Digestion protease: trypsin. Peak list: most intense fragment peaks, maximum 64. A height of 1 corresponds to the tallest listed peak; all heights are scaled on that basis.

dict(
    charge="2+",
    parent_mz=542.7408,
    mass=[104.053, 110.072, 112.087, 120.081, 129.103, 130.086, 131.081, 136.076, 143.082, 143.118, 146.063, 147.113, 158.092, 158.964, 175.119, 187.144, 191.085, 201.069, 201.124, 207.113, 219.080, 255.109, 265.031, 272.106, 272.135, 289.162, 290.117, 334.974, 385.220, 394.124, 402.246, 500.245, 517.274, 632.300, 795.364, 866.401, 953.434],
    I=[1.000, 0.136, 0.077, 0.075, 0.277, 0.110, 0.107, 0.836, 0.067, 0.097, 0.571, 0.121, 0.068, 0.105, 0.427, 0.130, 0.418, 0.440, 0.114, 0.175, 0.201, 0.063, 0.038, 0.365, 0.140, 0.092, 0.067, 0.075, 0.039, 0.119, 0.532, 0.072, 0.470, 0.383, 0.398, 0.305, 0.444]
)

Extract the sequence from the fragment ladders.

Neutral mass 1083.467 Da (precursor m/z 542.7408, 2+).

y ions in order from the C-terminus, measured from water plus a proton (19.018):
y1 175.119: +156.101 = R
y2 289.162: +114.043 = N
y3 402.246: +113.084 = L/I
y4 517.274: +115.028 = D
y5 632.300: +115.026 = D
y6 795.364: +163.064 = Y
y7 866.401: +71.037 = A
y8 953.434: +87.033 = S
What is left from the last y ion to MH+: 131.04 = M

Starting from a proton (1.007), the b series reads from the N-terminus:
b2 219.080: +218.073 = a gap that could be A + M(+15.99), or M + S
b3 290.117: +71.037 = A

Record: peptide MSAYDDLNR, matched; mass 1083.466 Da, calculated. Note that the steps do not separate L from I.

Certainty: very high
Peak labels:
175.119  y_1
289.162  y_2
402.246  y_3
517.274  y_4
632.300  y_5
795.364  y_6
866.401  y_7
953.434  y_8
219.080  b_2
290.117  b_3
158.092  y_1-NH3
272.135  y_2-NH3
385.220  y_3-NH3
500.245  y_4-NH3
201.069  b_2-H2O
272.106  b_3-H2O
191.085  a_2
394.124  internal-YDD
104.053  imm(M)
112.087  imm(R-NH3)
136.076  imm(Y)